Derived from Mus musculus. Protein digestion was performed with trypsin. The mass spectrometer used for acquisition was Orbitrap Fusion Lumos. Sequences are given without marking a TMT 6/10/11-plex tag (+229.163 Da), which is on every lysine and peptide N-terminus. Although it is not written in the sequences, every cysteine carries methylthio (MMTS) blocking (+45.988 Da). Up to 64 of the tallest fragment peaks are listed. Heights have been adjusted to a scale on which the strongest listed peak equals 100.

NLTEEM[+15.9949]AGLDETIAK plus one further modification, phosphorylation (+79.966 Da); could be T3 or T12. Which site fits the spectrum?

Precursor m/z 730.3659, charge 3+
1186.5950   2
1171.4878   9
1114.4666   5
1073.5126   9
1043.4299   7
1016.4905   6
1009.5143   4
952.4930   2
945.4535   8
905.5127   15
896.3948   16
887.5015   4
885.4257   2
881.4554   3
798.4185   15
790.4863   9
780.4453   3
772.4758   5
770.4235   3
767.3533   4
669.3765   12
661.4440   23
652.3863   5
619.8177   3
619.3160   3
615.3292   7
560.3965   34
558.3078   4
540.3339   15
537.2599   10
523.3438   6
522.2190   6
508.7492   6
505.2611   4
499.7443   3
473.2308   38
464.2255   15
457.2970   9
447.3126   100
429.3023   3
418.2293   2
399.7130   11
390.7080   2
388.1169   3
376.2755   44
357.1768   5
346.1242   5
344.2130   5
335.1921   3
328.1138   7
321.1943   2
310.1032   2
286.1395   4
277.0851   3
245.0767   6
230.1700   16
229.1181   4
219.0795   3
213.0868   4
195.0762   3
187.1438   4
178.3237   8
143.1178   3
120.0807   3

Ion evidence (y4 at 661.4440, b5 at 896.3948 and y6 at 905.5127) fits T3, not T12. Localized to T3: NLT[+79.9663]EEM[+15.9949]AGLDETIAK.

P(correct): 0.99
Ion assignments: 447.3126 y2, 376.2755 y1, 560.3965 y3, 661.4440 y4, 230.1700 tag ion, 896.3948 b5, 798.4185 b5-H3PO4, 905.5127 y6, 540.3339 b3-H3PO4, 669.3765 b4-H3PO4, 1171.4878 b8, 1073.5126 b8-H3PO4, 457.2970 b2, 790.4863 y5, 945.4535 b6-H3PO4, 328.1138 int. DET-H2O, 1043.4299 b6, 245.0767 int. DE, 1016.4905 b7-H3PO4, 344.2130 b1, 1114.4666 b7, 772.4758 y5-H2O, 346.1242 int. DET, 357.1768 int. AGLD, 767.3533 b4, 887.5015 y6-H2O, 286.1395 int. GLD, 229.1181 int. LD, 219.0795 int. M[+15.9949]A, 277.0851 int. EM[+15.9949], 429.3023 a2, 1186.5950 b9-H3PO4